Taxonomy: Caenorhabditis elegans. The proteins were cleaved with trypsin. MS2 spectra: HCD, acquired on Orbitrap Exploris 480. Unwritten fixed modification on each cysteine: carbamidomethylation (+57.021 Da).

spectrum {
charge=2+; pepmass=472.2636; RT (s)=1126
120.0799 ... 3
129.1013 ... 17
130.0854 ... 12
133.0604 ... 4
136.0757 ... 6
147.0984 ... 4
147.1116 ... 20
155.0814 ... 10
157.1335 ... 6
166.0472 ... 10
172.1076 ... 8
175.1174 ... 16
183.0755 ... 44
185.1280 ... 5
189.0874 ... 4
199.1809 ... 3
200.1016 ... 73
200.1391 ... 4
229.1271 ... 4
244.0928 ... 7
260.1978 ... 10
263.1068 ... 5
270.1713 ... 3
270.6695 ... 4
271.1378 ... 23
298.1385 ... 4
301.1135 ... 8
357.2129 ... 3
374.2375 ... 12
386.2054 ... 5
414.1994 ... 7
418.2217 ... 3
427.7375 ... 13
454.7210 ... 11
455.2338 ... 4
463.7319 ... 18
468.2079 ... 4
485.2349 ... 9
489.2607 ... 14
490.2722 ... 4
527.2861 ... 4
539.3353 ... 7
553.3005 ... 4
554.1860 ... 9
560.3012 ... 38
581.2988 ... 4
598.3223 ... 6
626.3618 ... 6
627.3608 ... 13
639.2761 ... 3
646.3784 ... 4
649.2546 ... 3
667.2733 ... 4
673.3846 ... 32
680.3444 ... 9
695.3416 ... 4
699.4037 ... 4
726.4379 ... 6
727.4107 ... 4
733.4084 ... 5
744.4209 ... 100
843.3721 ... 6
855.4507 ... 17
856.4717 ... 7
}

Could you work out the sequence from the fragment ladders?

The uncharged mass of the precursor at m/z 472.2636 (2+) is 942.513 Da.

y fragments, read from the C-terminus, starting with one water and one proton (19.018):
y1 147.1116: +128.0938 = K
y2 260.1978: +113.0862 = L/I
y3 374.2375: +114.0397 = N
y4 489.2607: +115.0232 = D
y5 560.3012: +71.0405 = A
y6 673.3846: +113.0834 = L/I
y7 744.4209: +71.0363 = A
From: last y ion; to: whole peptide (MH+); difference: 199.10 = a gap consistent with A + Q

In the b series, reading runs from the N-terminus and begins at a proton (1.007):
b2 200.1016: +199.0943 = a gap consistent with A + Q
b3 271.1378: +71.0362 = A

So far the sequence reads [199.0943 Da]ALADNLK, with masses in place of the unread parts. L is written for L/I.

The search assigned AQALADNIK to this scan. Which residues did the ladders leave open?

199.0943 Da is AQ, whose residues add up to 199.096.
Peptide mass: 942.513 Da (calculated).

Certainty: confident
Peaks accounted for: {"129.1013": "y1-H2O+", "130.0854": "y1-NH3+", "147.1116": "y1+", "157.1335": "internal-AL-CO", "172.1076": "a2+", "183.0755": "b2-NH3+", "185.1280": "internal-AL", "200.1016": "b2+", "260.1978": "y2+", "271.1378": "b3+", "301.1135": "internal-ADN", "357.2129": "y3-NH3+", "374.2375": "y3+", "427.7375": "y8-H2O++", "489.2607": "y4+", "560.3012": "y5+", "673.3846": "y6+", "744.4209": "y7+", "855.4507": "y8-NH3+"}